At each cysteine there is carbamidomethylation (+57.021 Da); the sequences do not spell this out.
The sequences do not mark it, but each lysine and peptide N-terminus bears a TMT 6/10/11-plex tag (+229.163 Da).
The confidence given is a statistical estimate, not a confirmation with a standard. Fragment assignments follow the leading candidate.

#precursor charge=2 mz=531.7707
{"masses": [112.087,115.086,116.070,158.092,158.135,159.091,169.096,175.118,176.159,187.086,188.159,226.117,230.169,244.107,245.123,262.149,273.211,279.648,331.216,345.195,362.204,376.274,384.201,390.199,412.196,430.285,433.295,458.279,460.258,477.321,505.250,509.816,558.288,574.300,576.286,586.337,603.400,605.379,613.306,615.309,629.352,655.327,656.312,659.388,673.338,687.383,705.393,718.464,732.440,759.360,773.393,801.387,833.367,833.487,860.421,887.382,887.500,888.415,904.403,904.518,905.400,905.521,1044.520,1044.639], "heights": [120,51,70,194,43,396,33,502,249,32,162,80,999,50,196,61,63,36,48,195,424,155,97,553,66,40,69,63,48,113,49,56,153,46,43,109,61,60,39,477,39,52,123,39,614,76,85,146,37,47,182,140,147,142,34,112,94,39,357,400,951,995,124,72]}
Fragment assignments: y1 +R (175.118); y2 +S (262.149); y4 +GW (505.250); y5 +A (576.286); y6 +P (673.338); b1 +C (390.199); b3 +PA (558.288); b4 +G (615.309); b5 +W (801.387); b6 +S (888.415); y1-17 (158.092); y2-17 (245.123); y6-18 (655.327); y6-17 (656.312); a1 (362.204); a5 (773.393); a6 (860.421); int(PAG) (226.117); int(PAGW) (412.196); Imm-R-17 (112.087); Imm-W (159.091); tag ion (230.169)
Interpretation: CPAGWSR
Certainty: 99%
Monoisotopic mass: 1061.5279 Da; Precursor error: -1.0 ppm; Intensity explained: 48%; Cleavages seen: 6 of 6; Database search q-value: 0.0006; Order not fixed by the main ion series: none

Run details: The sample analysed here came from Nematostella vectensis. Sample details: material: decellularized mesoglea (extracellular matrix). Proteolysis: trypsin. Measurements were performed with Q Exactive as the instrument.